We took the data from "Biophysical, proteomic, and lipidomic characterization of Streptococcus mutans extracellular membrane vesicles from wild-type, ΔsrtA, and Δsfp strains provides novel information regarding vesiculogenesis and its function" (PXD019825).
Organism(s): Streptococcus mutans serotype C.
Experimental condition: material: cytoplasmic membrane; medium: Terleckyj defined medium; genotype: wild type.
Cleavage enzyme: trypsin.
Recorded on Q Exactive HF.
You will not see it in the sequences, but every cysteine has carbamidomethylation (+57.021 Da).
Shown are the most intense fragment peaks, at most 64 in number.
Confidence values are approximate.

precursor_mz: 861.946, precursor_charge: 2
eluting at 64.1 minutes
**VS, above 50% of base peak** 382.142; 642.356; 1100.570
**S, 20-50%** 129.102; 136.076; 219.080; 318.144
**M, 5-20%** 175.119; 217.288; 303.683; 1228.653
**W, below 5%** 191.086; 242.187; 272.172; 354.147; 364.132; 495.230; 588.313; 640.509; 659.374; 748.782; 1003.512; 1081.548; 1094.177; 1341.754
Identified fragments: 175.119 [y1 +R], 642.356 [y5], 1003.512 [y8 +VFD], 1100.570 [y9 +P], 1228.653 [y10 +K], 1341.754 [y11 +L], 219.080 [b2 +M[+15.9949]A], 382.142 [b3 +Y], 495.230 [b4 +L], 1081.548 [b9], 318.144 [b3-CH4SO], 364.132 [b3-H2O], 191.086 [a2], 354.147 [a3], 242.187 [int. LK], 136.076 [imm. Y]
Assignment: M[+15.9949]AYLKPVFDPIQER
Reliability: firm
Formula: C79H123N19O22S
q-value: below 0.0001
Species: Streptococcus mutans
Precursor neutral mass: 1721.877 Da
Residues whose order the peaks leave open: M1-A2, V7-D9, P10-E13